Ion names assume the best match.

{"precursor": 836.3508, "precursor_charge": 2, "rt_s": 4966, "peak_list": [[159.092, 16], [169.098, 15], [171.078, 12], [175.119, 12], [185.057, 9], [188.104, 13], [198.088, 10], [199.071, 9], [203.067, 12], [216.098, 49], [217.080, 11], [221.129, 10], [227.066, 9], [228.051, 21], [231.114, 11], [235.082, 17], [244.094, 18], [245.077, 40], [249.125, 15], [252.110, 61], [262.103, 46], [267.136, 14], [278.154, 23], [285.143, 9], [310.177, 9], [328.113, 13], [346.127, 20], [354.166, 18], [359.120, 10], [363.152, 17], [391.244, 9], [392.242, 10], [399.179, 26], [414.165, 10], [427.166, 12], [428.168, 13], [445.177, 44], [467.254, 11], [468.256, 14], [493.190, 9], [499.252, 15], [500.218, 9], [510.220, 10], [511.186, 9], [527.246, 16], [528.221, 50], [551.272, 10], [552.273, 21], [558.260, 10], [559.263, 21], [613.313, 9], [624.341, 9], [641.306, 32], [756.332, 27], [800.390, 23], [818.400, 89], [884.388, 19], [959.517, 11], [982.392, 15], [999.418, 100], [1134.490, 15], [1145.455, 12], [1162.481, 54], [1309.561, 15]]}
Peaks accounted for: y2 +NE at 262.103 | y3 +T at 363.152 | y4 +F at 510.220 | b2 +NH at 252.110 | b3 +F at 399.179 | b4 +E at 528.221 | b5 +I at 641.306 | b6 +D at 756.332 | b7 +Q at 884.388 | b8 +D at 999.418 | b8++ at 500.218 | b9 +Y at 1162.481 | b10 +F at 1309.561 | y2-H2O at 244.094 | y2-NH3 at 245.077 | y3-NH3 at 346.127 | y4-NH3 at 493.190 | b2-NH3 at 235.082 | b8-NH3 at 982.392 | b9-NH3 at 1145.455 | a5 at 613.313 | a9 at 1134.490 | TN-CO internal at 188.104 | TN-H2O internal at 198.088 | TN internal at 216.098 | FT-CO internal at 221.129 | FT-H2O internal at 231.114 | FT internal at 249.125 | DQD internal at 359.120
Call: NHFEIDQDYFTNE
ID confidence: firm
Close rivals: none
PTMs: none | Elemental formula: C74H98N18O27 | Theoretical neutral mass: 1670.6849 Da | Mass error: +1.3 ppm | Explained intensity: 56% | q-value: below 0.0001 | Taxon: Bombyx mori | Order taken from the database: N1-H2, N12-E13

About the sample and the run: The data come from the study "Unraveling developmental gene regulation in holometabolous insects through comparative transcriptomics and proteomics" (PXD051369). Species sampled: Bombyx mori. Sample details: material: whole animal; time: pupa, day 3 post-pupation; stage: pupa. Protein digestion was performed with trypsin. Tandem mass spectra were obtained on Orbitrap Exploris 480 by means of HCD fragmentation.